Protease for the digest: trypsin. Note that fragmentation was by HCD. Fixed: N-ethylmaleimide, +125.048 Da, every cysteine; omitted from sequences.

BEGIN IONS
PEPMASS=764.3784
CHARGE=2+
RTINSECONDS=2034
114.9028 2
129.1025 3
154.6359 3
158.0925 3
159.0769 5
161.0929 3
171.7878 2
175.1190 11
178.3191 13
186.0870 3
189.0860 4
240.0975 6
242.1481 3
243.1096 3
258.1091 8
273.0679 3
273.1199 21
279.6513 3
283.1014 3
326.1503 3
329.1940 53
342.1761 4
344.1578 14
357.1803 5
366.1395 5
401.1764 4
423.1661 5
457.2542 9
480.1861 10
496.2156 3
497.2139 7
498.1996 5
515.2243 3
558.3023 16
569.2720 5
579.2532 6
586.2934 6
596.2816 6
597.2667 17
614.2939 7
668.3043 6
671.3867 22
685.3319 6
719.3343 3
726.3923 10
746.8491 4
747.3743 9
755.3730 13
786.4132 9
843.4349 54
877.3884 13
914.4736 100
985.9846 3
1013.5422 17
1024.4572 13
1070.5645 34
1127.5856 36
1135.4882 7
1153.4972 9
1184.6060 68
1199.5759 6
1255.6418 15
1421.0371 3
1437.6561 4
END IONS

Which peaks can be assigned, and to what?
175.1190 [y1] | 329.1940 [y3] | 457.2542 [y4] | 558.3023 [y5] | 671.3867 [y6] | 786.4132 [y7] | 843.4349 [y8] | 914.4736 [y9] | 1013.5422 [y10] | 1070.5645 [y11] | 1127.5856 [y12] | 1184.6060 [y13] | 1255.6418 [y14] | 159.0769 [b2] | 273.1199 [b3] | 344.1578 [b4] | 401.1764 [b5] | 515.2243 [b7] | 614.2939 [b8] | 685.3319 [b9] | 1199.5759 [b14] | 158.0925 [y1-17] | 326.1503 [b4-18] | 497.2139 [b7-18] | 498.1996 [b7-17] | 596.2816 [b8-18] | 597.2667 [b8-17] | 668.3043 [b9-17] | 586.2934 [a8] | 755.3730 [precursor-18^2] | 186.0870 [NA internal] | 243.1096 [GNA internal] | 357.1803 [AGDI internal]

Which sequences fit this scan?
TGNAGGGVAGDITQPGR, very high

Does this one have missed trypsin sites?
No.

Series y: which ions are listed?
y1, y3, y4, y5, y6, y7, y8, y9, y10, y11, y12, y13 and y14.

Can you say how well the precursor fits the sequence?
The expected m/z is 764.3791, making the error -1.0 ppm.

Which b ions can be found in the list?
b2, b3, b4, b5, b7, b8, b9 and b14.